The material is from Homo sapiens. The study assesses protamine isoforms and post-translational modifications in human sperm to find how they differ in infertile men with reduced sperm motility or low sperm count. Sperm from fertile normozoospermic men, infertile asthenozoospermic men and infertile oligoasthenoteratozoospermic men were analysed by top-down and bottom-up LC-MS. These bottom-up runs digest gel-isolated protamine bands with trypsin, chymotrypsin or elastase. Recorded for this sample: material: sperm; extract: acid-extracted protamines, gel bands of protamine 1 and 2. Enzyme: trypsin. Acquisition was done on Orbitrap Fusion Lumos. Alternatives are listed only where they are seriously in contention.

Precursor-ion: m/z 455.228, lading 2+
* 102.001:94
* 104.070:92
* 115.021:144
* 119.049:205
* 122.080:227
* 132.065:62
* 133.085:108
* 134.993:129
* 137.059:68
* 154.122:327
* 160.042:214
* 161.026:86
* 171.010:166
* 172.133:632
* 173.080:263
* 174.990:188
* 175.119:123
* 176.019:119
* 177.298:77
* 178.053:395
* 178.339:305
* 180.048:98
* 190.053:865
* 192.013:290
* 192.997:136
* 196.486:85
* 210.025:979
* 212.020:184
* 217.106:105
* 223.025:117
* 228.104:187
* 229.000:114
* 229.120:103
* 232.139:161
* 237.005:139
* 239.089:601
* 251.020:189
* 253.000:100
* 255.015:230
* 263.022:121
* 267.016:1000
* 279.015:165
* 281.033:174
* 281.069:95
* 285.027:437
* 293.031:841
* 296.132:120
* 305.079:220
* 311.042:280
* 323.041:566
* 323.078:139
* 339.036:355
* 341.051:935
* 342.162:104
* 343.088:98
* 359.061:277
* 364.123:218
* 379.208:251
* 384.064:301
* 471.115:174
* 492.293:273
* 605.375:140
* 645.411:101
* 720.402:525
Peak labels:
175.119  y(1)
232.139  y(2)
379.208  y(3)
492.293  y(4)
605.375  y(5)
720.402  y(6)
190.053  b(1)
305.079  b(2)
What it could be:
1. (+42.01)-M(+15.99)DIIFGR: 50%
2. (+42.01)-M(+15.99)DLLFGR: 50%
Leucine and isoleucine cannot be told apart here.
Precursor neutral mass: 908.441 Da